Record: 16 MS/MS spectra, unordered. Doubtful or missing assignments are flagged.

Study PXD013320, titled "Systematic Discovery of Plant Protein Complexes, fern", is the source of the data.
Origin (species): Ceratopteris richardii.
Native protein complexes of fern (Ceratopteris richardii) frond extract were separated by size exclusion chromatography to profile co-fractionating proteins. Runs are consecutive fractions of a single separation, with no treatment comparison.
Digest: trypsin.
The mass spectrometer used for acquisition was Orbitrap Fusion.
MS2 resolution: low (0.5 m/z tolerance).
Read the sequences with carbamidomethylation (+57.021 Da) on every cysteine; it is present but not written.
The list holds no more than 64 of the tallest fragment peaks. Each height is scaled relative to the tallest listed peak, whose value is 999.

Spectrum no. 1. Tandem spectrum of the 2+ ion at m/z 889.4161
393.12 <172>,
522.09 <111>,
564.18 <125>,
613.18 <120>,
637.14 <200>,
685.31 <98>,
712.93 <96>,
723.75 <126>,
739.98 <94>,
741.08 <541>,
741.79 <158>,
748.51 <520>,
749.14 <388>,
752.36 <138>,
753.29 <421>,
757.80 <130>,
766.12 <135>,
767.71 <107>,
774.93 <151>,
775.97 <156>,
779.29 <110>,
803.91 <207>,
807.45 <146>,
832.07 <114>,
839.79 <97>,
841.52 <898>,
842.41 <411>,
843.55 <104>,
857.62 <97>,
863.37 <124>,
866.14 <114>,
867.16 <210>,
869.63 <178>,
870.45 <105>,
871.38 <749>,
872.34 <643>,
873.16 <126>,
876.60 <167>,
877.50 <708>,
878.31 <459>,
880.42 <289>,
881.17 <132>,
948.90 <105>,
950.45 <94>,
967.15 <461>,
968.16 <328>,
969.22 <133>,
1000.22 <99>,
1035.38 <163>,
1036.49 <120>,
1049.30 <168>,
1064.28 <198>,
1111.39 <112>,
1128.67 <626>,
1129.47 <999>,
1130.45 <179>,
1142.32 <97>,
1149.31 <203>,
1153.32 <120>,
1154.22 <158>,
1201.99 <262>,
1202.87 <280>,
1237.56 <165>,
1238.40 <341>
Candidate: TFSESDLMTEYVVTR
Probability: 30%
Not ruled out: AFDHGPWPRM[+15.9949]TGYAR [15%]; something else [55%]
The evidence is split between these peptides.
Peaks accounted for under the best match:
ion	m/z
y9	1111.39
prec-H2O++	880.42

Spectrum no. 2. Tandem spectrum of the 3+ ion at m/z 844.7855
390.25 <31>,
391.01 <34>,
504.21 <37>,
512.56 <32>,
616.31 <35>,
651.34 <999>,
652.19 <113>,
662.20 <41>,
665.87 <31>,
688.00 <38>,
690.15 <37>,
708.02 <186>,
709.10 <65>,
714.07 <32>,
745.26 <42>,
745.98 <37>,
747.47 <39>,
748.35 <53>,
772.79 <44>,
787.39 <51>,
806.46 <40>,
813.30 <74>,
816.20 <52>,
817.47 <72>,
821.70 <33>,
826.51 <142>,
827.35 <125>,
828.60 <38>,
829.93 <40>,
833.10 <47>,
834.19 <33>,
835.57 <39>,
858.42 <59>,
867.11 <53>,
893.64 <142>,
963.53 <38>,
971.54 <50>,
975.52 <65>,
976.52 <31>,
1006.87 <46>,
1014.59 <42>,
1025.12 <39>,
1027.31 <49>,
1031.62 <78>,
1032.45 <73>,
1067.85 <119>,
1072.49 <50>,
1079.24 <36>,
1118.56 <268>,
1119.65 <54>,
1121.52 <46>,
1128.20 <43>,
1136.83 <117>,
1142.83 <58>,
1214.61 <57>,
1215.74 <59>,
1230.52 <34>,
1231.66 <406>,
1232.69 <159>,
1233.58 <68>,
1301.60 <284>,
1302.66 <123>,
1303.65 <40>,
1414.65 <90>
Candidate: FLPIYLSNGILPNDPFEVLDQK
Probability: 90%
Not ruled out: n/a
Monoisotopic mass: 2531.3312 Da | Source protein: Pyruvate, phosphate dikinase (KP509_21G000900, A0A8T2S8S2) | Residues the ladder does not order: F1-L2, P3-I4, Y5-L6, S7-I10, P12-D14, P15-L19, D20-K22
Peaks accounted for:
ion	m/z
y3	390.25
y8	975.52
y11	1301.60
y11++	651.34
y12	1414.65
y12++	708.02
y16++	893.64
y18++	1031.62
y20++	1136.83
b6	747.47
b10	1118.56
b11	1231.66
b11-NH3	1214.61
a7	806.46
y8 isotope	976.52
b10 isotope	1119.65
b11 isotope	1232.69
y11 isotope	1302.66

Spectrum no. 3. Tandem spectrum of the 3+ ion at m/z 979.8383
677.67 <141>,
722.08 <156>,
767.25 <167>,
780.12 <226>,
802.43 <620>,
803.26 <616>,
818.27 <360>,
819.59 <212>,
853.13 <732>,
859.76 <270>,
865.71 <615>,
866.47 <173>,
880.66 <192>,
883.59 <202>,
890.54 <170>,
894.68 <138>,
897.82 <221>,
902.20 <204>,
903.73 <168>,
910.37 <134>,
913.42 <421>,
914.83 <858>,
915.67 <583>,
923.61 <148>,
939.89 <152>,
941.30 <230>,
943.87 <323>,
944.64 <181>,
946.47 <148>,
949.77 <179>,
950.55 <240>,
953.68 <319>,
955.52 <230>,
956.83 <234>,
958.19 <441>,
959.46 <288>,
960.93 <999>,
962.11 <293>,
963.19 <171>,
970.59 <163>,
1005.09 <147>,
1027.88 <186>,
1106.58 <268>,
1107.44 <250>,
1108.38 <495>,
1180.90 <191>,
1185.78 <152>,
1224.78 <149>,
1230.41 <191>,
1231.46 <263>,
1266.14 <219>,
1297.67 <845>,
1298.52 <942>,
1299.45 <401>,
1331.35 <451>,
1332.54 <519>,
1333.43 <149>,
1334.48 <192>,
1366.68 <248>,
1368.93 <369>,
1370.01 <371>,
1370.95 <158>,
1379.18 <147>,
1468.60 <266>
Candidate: no confident match

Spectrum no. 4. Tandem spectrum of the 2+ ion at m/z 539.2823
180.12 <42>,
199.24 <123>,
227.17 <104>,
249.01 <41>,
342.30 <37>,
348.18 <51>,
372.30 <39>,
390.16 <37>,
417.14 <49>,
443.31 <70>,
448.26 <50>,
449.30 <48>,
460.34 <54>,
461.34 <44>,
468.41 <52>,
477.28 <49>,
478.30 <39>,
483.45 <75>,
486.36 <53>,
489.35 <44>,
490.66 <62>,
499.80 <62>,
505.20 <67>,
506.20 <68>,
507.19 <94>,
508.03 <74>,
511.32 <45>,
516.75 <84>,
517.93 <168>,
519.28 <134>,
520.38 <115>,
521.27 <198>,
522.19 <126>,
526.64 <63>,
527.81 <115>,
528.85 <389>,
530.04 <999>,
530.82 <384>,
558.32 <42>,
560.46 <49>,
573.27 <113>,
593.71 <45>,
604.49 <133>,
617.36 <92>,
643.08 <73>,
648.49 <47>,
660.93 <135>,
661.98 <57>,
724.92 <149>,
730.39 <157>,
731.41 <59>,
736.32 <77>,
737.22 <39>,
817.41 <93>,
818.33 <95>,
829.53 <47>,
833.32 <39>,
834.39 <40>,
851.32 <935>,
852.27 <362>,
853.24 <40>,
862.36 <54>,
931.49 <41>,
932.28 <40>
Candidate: not identified

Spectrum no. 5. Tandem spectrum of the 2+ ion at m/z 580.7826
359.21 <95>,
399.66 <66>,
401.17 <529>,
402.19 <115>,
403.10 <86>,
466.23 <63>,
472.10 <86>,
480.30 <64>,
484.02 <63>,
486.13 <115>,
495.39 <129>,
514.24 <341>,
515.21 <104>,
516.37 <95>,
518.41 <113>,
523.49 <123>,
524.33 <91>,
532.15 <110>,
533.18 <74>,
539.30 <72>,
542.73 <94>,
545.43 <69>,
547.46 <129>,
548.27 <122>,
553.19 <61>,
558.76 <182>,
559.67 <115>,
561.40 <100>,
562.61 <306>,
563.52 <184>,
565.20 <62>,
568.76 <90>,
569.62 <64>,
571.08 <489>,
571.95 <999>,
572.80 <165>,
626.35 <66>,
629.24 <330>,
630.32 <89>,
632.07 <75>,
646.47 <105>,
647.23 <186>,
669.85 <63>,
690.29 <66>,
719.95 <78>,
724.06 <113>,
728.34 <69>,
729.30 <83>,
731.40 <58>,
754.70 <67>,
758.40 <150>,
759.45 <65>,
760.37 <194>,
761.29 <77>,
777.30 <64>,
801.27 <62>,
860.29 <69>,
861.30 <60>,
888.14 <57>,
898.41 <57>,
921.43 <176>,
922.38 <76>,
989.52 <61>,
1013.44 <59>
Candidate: [-17.0265]-QKYEDLPER
Probability: 80%
Not ruled out: something else [20%]
Peaks accounted for:
ion	m/z
y3	401.17
y4	514.24
y5	629.24
y6	758.40
y7	921.43
b4	532.15
b5	647.23
b6	760.37
prec-H2O++	571.95
y3 isotope	402.19
y5 isotope	630.32
y6 isotope	759.45
b6 isotope	761.29
y7 isotope	922.38

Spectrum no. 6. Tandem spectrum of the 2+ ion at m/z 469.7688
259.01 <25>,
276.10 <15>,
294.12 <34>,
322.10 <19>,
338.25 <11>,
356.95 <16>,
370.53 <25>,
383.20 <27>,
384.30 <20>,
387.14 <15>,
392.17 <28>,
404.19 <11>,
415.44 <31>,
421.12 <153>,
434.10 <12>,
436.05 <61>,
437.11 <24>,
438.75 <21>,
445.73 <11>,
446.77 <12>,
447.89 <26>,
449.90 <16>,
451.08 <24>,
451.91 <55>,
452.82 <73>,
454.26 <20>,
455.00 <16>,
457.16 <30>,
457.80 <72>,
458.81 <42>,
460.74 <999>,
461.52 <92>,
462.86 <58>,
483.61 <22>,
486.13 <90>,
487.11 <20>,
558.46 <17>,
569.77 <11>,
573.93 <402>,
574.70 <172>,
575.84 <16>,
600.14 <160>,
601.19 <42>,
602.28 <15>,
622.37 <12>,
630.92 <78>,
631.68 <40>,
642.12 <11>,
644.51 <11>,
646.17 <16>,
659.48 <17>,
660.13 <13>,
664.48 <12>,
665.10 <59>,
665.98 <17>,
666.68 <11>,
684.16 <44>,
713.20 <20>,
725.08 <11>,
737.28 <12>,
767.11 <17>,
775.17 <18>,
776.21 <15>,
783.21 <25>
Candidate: QPINPIEK
Probability: 30%
Not ruled out: something else [70%]
Peaks accounted for:
ion	m/z
y4	486.13
y5	600.14
y6	713.20
y2-NH3	259.01
b4-NH3	436.05
prec-H2O++	460.74
b4-NH3 isotope	437.11
y4 isotope	487.11
y5 isotope	601.19

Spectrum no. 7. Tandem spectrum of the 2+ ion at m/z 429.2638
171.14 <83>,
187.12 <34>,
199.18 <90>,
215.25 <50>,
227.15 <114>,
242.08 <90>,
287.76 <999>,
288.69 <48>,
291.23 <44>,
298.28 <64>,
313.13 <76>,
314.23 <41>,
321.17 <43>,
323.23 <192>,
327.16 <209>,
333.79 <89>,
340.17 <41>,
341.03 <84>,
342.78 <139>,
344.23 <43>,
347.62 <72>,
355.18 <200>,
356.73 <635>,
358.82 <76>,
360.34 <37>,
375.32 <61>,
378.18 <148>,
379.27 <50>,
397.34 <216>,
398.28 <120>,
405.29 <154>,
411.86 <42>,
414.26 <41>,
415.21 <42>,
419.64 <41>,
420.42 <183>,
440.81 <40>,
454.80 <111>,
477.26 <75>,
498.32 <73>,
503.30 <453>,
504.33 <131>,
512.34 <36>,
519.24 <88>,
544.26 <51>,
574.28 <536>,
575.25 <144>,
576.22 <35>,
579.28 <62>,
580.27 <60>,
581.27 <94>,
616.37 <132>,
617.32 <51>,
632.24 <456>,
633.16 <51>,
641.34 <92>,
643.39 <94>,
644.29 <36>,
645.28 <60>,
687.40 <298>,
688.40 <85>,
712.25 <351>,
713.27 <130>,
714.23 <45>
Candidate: VAAIAGSLR
Probability: 75%
Not ruled out: something else [25%]
Peaks accounted for:
ion	m/z
y3	375.32
y5	503.30
y6	616.37
y7	687.40
y7++	344.23
b2	171.14
b3	242.08
b4	355.18
y4-H2O	414.26
y4-NH3	415.21
prec-H2O++	420.42
y5 isotope	504.33
y6 isotope	617.32
y7 isotope	688.40

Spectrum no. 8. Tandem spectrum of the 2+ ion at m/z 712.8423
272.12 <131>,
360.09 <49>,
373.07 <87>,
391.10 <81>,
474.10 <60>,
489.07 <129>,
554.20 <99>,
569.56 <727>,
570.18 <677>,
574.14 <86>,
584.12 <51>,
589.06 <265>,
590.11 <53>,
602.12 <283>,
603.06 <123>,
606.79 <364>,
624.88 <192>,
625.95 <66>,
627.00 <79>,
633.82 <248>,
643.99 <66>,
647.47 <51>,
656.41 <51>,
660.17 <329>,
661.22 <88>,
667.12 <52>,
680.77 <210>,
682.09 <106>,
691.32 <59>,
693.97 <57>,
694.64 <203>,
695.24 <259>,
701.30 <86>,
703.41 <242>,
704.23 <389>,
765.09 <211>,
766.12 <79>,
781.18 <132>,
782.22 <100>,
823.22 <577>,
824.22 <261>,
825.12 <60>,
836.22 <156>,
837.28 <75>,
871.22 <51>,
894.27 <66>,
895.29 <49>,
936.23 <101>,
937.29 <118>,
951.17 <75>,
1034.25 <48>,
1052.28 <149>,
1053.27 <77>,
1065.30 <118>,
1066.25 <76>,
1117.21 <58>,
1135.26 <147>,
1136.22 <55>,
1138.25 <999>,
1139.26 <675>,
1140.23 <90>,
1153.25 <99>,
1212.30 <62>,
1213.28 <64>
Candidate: no peptide assigned

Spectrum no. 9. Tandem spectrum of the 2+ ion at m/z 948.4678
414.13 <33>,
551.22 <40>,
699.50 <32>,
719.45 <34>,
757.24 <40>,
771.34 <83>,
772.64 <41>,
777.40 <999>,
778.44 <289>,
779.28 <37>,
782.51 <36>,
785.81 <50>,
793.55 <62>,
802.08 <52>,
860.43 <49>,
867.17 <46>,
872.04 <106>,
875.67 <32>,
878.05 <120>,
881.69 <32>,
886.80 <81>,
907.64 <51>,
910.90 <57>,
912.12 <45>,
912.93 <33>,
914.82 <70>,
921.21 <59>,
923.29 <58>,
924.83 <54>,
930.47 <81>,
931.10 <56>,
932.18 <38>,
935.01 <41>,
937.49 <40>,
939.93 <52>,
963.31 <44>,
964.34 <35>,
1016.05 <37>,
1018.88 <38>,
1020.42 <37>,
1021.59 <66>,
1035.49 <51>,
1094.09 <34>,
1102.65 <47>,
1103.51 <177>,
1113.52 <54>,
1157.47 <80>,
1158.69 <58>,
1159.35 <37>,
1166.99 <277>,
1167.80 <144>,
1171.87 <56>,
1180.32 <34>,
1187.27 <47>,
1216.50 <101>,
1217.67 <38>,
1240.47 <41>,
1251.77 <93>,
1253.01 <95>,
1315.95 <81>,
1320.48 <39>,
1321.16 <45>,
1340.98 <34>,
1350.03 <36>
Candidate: unidentified

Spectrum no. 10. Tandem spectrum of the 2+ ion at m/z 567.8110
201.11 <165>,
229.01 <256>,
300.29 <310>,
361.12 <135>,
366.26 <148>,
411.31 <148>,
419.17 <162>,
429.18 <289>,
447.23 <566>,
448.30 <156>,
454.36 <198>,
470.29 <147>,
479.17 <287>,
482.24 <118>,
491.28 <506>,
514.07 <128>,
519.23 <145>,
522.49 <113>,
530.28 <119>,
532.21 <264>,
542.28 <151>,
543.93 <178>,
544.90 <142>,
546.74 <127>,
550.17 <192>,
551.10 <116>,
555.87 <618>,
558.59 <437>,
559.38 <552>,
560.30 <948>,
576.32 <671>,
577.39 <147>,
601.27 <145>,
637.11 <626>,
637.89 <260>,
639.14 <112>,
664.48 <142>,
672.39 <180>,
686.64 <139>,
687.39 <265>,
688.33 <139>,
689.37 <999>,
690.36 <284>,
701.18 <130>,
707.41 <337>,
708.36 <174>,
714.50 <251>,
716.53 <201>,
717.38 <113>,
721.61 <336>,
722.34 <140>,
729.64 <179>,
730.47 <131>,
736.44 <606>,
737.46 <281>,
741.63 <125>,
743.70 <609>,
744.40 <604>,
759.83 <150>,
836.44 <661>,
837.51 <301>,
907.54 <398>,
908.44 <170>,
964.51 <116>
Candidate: no peptide assigned

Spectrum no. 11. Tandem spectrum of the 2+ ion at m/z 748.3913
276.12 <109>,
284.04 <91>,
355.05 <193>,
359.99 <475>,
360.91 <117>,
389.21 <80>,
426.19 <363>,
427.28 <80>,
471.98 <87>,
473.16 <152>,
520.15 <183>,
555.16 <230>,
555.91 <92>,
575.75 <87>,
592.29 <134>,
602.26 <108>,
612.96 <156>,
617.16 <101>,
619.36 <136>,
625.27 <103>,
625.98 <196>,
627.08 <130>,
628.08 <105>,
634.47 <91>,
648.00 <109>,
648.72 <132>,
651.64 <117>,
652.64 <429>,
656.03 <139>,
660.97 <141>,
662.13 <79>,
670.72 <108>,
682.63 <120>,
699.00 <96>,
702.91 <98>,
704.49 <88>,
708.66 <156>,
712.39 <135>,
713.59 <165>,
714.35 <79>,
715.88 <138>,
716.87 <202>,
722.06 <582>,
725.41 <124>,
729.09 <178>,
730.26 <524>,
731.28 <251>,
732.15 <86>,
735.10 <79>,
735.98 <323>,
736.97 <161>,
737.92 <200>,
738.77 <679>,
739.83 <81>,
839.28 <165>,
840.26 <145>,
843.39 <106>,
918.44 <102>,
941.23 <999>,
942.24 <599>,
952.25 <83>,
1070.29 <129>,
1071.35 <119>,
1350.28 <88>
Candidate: no reliable match

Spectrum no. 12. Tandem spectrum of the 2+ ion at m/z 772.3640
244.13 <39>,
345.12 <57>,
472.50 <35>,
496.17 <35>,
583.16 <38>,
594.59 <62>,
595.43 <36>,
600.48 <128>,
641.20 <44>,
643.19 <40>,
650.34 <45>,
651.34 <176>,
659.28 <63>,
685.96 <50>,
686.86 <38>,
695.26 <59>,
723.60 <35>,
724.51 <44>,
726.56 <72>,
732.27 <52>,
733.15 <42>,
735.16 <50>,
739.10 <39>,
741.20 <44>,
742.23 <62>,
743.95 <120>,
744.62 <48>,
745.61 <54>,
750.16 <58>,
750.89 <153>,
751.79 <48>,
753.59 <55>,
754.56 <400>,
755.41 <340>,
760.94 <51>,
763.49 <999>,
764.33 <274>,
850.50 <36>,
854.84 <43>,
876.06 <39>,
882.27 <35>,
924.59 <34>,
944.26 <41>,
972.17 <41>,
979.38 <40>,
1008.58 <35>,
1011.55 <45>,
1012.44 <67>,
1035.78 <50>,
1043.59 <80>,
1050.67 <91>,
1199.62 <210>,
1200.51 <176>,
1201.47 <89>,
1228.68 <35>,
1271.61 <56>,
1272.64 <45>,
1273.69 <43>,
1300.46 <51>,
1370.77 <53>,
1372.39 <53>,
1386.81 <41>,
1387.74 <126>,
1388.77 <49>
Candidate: no peptide assigned

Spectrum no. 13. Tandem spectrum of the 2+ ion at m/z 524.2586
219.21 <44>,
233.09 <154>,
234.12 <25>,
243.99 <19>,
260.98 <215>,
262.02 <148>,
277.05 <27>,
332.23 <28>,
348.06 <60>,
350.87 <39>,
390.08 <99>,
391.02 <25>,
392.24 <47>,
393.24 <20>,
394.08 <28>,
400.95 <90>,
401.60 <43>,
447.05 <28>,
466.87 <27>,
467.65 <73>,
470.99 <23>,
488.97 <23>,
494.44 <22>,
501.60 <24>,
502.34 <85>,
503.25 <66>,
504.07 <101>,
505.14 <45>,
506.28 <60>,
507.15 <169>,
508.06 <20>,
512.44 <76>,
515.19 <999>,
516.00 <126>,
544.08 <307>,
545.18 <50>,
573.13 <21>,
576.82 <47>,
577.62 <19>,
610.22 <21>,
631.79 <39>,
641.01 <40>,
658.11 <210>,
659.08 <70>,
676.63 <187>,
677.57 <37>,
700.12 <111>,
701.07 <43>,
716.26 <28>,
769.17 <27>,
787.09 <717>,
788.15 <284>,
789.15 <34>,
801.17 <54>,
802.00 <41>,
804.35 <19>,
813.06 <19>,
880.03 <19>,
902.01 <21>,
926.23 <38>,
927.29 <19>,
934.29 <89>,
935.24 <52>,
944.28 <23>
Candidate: IFENPDNAK
Probability: 90%
Not ruled out: n/a
Monoisotopic mass: 1046.5033 Da | Source protein: Protein disulfide-isomerase (KP509_01G011100, A0A8T2VI33) | Residues the ladder does not order: N7-K9
Peaks accounted for:
ion	m/z
y4	447.05
y5	544.08
y6	658.11
y7	787.09
y7++	394.08
y8	934.29
y8++	467.65
b2	260.98
b3	390.08
b4	504.07
b6	716.26
y7-H2O	769.17
a2	233.09
a5	573.13
prec-H2O++	515.19
b3 isotope	391.02
b4 isotope	505.14
y5 isotope	545.18
y6 isotope	659.08
y7 isotope	788.15
y8 isotope	935.24

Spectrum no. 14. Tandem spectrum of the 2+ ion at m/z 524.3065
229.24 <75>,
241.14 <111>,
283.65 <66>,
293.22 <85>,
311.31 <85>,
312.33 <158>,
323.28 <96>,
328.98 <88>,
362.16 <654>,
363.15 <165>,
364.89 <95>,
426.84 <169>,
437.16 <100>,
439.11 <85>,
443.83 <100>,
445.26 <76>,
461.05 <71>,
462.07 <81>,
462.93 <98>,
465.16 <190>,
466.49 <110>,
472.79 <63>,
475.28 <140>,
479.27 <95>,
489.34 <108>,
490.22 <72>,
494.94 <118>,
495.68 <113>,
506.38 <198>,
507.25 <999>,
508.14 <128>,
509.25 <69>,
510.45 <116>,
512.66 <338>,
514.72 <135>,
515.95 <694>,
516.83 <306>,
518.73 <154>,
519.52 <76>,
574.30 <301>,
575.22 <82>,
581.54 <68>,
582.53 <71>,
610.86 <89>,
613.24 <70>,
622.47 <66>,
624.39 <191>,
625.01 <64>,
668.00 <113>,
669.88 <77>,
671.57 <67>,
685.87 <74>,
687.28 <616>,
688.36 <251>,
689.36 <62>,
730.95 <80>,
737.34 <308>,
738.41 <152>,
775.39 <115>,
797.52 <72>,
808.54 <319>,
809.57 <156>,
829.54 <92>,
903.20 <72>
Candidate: no peptide assigned

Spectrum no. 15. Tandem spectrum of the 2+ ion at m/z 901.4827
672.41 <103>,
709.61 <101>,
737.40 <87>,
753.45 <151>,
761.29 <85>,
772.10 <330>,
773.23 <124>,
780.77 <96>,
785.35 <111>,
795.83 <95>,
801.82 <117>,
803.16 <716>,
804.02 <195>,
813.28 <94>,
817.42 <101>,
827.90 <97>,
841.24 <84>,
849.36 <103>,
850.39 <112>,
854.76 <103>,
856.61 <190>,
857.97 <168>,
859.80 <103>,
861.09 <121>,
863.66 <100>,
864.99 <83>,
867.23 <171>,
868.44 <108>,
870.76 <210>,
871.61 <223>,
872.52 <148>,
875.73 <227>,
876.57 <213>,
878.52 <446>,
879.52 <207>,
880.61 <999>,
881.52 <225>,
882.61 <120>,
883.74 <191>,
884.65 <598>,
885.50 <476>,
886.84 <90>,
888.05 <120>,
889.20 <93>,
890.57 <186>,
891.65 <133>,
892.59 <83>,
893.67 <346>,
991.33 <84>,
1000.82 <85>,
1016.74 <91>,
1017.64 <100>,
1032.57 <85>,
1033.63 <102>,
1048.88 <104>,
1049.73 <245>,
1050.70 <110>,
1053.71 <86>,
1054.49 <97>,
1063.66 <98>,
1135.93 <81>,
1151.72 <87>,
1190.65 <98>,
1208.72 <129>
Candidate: none found

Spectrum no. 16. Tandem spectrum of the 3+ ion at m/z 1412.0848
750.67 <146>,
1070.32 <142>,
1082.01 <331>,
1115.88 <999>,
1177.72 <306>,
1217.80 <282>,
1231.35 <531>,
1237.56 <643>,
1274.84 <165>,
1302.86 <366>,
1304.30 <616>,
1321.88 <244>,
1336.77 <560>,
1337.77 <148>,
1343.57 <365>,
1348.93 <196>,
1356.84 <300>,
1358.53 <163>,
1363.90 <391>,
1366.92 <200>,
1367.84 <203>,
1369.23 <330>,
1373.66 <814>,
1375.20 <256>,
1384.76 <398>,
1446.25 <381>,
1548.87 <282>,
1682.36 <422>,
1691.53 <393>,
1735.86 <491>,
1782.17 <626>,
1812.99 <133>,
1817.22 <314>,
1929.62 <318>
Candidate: unknown